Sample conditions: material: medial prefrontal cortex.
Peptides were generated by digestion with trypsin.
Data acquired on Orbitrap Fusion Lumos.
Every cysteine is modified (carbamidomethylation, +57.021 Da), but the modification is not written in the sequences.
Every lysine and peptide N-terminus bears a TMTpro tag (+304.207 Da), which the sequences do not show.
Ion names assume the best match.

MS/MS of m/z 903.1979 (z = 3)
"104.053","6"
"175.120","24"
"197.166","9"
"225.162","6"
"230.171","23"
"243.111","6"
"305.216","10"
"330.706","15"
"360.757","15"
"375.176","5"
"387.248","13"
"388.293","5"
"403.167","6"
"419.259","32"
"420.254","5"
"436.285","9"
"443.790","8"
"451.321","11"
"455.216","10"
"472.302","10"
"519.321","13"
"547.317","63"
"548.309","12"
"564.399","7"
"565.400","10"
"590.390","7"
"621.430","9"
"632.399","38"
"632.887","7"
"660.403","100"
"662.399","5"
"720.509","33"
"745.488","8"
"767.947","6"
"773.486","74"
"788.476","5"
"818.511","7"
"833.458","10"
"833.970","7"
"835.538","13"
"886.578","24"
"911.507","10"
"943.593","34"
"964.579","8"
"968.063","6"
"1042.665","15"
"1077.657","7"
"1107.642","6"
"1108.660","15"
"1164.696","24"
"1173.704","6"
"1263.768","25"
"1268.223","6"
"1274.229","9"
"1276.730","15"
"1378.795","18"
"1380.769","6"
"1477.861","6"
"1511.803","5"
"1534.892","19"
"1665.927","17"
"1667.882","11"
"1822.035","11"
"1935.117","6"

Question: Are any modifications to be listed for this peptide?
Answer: Negative.

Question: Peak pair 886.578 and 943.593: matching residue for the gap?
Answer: Gap: 57.015 | Match: glycine (G) | Residue mass: 57.021

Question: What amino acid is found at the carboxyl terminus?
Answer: Residue: arginine (R).

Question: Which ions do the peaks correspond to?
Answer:
ion	m/z
b3	660.403
b4	773.486
b2	547.317
b6	943.593
y3	720.509
b1	419.259
y8	1263.768
b5	886.578
y1	175.120
y7	1164.696
y11	1534.892
y9	1378.795
y12	1665.927
b7	1042.665
y3++	360.757
a2	519.321
y4	835.538
y14	1822.035
whole tag	305.216
y14++	911.507
y12++	833.458
y5	964.579
a4	745.488
y2-NH3	590.390
y6	1077.657
y4-NH3	818.511
internal MGVD	403.167
y11++	767.947
Imm-M	104.053
b8	1173.704
y15++	968.063
y10	1477.861
y15	1935.117

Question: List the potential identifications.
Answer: NQLILGVMGVDVSLEDIKR (0.99)

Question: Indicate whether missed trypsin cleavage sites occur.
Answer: The enzyme failed to cut after K18, giving a count of 1.

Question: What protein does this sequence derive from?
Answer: Voltage-dependent calcium channel subunit alpha-2/delta-1 (Cacna2d1, O08532), residues 481 to 499.